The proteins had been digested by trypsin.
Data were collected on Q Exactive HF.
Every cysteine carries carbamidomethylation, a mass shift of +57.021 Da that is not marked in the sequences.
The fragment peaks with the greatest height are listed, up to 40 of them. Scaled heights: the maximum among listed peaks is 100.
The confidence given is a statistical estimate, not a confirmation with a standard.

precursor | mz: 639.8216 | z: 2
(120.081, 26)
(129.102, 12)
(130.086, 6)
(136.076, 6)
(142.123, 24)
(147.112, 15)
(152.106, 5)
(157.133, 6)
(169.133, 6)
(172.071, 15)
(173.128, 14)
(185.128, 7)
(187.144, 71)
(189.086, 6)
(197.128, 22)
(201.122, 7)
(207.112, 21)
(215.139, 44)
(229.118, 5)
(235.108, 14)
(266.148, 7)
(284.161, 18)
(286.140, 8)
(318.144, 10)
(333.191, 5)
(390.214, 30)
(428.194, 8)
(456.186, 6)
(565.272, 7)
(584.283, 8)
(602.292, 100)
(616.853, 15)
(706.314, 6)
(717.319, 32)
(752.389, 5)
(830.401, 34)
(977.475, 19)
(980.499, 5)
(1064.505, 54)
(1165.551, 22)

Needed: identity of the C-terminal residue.
It is lysine (K).

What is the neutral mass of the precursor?
1277.629 Da, where the mass equals 2 times (m/z − 1.00728).

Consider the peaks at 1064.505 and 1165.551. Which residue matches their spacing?
The residue mass of threonine (T) is 101.048, which matches the gap of 101.046.

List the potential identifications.
1. ITSFLDPDGWK: near certain

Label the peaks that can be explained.
- 147.112: y1+
- 333.191: y2+
- 390.214: y3+
- 602.292: y5+
- 717.319: y6+
- 830.401: y7+
- 977.475: y8+
- 1064.505: y9+
- 1165.551: y10+
- 215.139: b2+
- 129.102: y1-H2O+
- 130.086: y1-NH3+
- 584.283: y5-H2O+
- 197.128: b2-H2O+
- 284.161: b3-H2O+
- 187.144: a2+
- 189.086: int. TS
- 201.122: int. LD-CO
- 207.112: int. SF-CO
- 229.118: int. LD
- 235.108: int. SF
- 456.186: int. PDGW
- 120.081: Imm-F

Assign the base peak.
m/z 602.292 is y5+: the last 5 residues (PDGWK), charge 1+.